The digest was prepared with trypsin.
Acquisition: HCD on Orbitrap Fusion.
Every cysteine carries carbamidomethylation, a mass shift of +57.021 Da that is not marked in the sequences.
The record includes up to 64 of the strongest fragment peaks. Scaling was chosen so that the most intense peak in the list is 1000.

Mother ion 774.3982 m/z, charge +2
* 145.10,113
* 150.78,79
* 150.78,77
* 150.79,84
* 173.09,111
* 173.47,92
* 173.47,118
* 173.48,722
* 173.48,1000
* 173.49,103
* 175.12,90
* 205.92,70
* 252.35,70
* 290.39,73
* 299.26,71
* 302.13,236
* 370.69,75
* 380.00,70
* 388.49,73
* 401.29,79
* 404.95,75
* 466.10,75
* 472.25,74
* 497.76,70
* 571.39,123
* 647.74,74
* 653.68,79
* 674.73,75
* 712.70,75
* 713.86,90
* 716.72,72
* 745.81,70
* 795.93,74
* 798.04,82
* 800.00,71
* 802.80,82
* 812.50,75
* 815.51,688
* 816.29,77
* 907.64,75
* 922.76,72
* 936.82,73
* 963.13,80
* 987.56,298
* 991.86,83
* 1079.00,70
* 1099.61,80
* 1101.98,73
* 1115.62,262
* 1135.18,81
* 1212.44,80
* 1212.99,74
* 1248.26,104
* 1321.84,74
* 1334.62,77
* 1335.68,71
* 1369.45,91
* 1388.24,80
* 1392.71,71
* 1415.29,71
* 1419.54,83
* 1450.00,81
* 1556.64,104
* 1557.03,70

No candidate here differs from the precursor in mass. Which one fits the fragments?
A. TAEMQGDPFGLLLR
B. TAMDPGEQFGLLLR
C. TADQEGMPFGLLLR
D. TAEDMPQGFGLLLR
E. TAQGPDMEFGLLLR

Answer: A
A count of matched b and y ions gives 8 for A, 4 for B, 5 for C, 5 for D and 4 for E.

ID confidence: 99%
Peaks accounted for: 175.12 y1+ | 401.29 y3+ | 571.39 y5+ | 815.51 y7+ | 987.56 y9+ | 1115.62 y10+ | 173.09 b2+ | 302.13 b3+ | 145.10 a2+